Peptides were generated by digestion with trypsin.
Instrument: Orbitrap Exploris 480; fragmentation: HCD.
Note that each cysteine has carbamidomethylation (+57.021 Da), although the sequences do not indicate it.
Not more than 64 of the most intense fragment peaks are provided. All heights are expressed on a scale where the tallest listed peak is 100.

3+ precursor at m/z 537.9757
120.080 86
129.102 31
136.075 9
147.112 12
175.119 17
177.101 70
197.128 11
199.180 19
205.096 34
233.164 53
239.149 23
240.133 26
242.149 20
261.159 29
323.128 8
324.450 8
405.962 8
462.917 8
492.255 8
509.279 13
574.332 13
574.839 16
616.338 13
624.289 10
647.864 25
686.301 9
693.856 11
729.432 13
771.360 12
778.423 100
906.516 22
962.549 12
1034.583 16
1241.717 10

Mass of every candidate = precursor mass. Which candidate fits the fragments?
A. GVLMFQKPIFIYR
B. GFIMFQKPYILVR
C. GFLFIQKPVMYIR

C
Matched b and y ions by option: 1 for A, 3 for B and 7 for C.

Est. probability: 99%
Peaks accounted for: 175.119 is y1; 778.423 is y6; 906.516 is y7; 1034.583 is y8; 574.332 is y9²⁺; 647.864 is y10²⁺; 205.096 is b2; 509.279 is y8-NH3²⁺; 177.101 is a2; 197.128 is int PV; 233.164 is int FL-CO; 242.149 is int IQ; 261.159 is int FL; 120.080 is imm F; 136.075 is imm Y; 574.839 is y9²⁺ 13C